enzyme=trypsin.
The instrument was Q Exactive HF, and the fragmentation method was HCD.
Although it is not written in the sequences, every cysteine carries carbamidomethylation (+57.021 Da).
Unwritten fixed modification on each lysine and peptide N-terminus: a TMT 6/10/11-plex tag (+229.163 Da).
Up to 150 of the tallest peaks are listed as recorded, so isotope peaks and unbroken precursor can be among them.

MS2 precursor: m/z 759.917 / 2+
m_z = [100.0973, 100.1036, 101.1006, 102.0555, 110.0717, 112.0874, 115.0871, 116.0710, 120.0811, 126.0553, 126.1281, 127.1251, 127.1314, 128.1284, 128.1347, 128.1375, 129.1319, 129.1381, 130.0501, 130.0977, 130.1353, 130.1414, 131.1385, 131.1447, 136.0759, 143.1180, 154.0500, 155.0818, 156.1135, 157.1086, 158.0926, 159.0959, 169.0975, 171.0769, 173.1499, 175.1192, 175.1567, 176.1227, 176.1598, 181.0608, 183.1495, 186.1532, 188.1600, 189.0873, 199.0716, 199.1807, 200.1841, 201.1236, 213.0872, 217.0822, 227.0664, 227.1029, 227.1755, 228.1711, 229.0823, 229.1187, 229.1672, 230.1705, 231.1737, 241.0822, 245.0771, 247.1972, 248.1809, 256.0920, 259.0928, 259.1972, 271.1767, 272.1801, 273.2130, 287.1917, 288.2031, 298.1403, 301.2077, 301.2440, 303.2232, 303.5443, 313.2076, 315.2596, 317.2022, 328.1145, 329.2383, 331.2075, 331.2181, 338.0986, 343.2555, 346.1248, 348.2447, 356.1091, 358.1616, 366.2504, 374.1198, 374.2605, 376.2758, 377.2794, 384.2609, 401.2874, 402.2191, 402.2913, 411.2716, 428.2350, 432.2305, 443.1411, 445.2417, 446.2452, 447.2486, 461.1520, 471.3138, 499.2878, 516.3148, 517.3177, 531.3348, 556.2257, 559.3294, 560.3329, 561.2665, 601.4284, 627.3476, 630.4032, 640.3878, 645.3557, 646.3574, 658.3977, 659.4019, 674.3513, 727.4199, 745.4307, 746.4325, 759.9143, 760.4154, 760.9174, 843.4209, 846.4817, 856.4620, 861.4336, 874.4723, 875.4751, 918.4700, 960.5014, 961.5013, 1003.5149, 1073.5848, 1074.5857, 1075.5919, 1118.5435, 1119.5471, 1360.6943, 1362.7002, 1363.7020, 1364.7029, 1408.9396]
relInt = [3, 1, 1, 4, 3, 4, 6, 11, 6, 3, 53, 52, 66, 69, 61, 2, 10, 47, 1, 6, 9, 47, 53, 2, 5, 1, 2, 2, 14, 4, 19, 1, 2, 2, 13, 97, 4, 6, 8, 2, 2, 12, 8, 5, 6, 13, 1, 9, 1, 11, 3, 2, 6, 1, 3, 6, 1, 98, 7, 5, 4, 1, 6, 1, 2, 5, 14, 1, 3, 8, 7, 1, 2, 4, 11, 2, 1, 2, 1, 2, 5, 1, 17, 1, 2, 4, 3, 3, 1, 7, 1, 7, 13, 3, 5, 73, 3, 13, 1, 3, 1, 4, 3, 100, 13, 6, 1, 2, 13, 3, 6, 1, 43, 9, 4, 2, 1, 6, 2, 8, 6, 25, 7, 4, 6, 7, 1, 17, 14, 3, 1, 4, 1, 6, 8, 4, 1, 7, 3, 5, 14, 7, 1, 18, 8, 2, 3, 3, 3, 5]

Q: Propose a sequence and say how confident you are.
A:
1) TDLVSEEDLLR (99%)

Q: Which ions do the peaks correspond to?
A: {"102.0555": "imm(E)", "112.0874": "imm(R-NH3)", "126.1281": "reporter", "127.1251": "reporter", "127.1314": "reporter", "128.1284": "reporter", "128.1347": "reporter", "128.1375": "reporter", "129.1319": "reporter", "129.1381": "reporter", "130.1353": "reporter", "130.1414": "reporter", "131.1385": "reporter", "131.1447": "reporter", "157.1086": "y1-H2O", "158.0926": "y1-NH3", "159.0959": "y1-NH3 isotope", "175.1192": "y1", "176.1227": "y1 isotope", "189.0873": "int. SE-CO", "199.0716": "int. SE-H2O", "199.1807": "int. LL-CO", "200.1841": "int. LL-CO isotope", "201.1236": "int. DL-CO", "217.0822": "int. SE", "227.0664": "int. ED-H2O", "227.1755": "int. LL", "229.1187": "int. DL", "230.1705": "intact tag", "231.1737": "intact tag isotope", "241.0822": "int. EE-H2O", "245.0771": "int. ED", "259.0928": "int. EE", "271.1767": "y2-NH3", "272.1801": "y2-NH3 isotope", "288.2031": "y2", "303.2232": "a1", "328.1145": "int. SEE-H2O", "331.2181": "b1", "346.1248": "int. SEE", "356.1091": "int. EED-H2O", "358.1616": "int. EDL", "374.1198": "int. EED", "384.2609": "y3-NH3", "401.2874": "y3", "402.2913": "y3 isotope", "428.2350": "b2-H2O", "446.2452": "b2", "447.2486": "b2 isotope", "461.1520": "int. SEED", "499.2878": "y4-NH3", "516.3148": "y4", "517.3177": "y4 isotope", "531.3348": "a3", "559.3294": "b3", "560.3329": "b3 isotope", "627.3476": "y5-H2O", "630.4032": "a4", "640.3878": "b4-H2O", "645.3557": "y5", "646.3574": "y5 isotope", "658.3977": "b4", "659.4019": "b4 isotope", "727.4199": "b5-H2O", "745.4307": "b5", "746.4325": "b5 isotope", "759.9143": "precursor²⁺", "760.4154": "precursor²⁺ isotope", "760.9174": "precursor²⁺ 2nd isotope", "843.4209": "y7-H2O", "846.4817": "a6", "856.4620": "b6-H2O", "861.4336": "y7", "874.4723": "b6", "875.4751": "b6 isotope", "960.5014": "y8", "961.5013": "y8 isotope", "1003.5149": "b7", "1073.5848": "y9", "1074.5857": "y9 isotope", "1075.5919": "y9 2nd isotope", "1118.5435": "b8", "1119.5471": "b8 isotope"}

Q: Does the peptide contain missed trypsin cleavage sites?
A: None were missed.

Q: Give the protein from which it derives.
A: CobW C-terminal domain-containing protein (EMIHUDRAFT_465373, R1BIX8), residues 183 to 193; number of other genes with the same peptide: 1.

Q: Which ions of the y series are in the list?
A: y1, y2, y3, y4, y5, y7, y8 and y9.